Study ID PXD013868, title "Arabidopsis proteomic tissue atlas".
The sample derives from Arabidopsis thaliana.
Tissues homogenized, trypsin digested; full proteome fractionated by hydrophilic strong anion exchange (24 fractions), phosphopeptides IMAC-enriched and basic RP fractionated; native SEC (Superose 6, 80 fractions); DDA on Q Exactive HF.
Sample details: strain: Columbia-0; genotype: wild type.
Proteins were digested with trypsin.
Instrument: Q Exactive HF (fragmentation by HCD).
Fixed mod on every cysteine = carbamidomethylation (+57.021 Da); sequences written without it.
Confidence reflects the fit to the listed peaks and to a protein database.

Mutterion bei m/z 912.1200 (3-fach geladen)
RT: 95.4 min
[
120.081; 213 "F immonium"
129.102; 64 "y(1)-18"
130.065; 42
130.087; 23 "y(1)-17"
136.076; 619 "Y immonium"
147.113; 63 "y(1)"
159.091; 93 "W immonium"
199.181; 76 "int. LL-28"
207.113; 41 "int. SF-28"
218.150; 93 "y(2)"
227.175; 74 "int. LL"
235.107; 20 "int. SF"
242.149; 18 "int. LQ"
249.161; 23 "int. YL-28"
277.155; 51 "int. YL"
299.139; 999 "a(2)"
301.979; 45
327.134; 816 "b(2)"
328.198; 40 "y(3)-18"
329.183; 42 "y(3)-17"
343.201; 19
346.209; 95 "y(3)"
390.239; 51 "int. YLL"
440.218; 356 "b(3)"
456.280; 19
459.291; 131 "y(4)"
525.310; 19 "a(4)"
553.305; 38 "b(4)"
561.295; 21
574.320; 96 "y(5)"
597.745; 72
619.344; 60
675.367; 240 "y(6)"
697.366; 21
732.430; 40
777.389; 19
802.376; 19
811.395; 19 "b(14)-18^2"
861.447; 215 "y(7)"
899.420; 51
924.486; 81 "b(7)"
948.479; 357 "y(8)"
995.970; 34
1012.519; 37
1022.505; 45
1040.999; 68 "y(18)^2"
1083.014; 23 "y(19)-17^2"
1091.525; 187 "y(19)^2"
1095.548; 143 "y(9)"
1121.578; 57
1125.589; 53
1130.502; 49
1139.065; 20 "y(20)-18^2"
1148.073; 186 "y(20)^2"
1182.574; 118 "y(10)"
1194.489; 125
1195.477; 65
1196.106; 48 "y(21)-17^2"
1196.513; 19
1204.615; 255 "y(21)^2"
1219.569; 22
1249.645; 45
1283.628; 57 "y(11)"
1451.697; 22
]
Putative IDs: {"YYLLTNRPEVSDTSFSWTDLQAK": "very strong, 99%"}
Modified residues: none; Molecular formula: C124H184N30O40; Theoretical neutral mass: 2733.3286 Da; Precursor mass error: +3.5 ppm; Share of listed intensity explained: 86%; Bond coverage: 16 of 22; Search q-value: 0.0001; Neutral mass: 2733.338 Da; Residues whose order the peaks leave open: N6-R7, P8-D12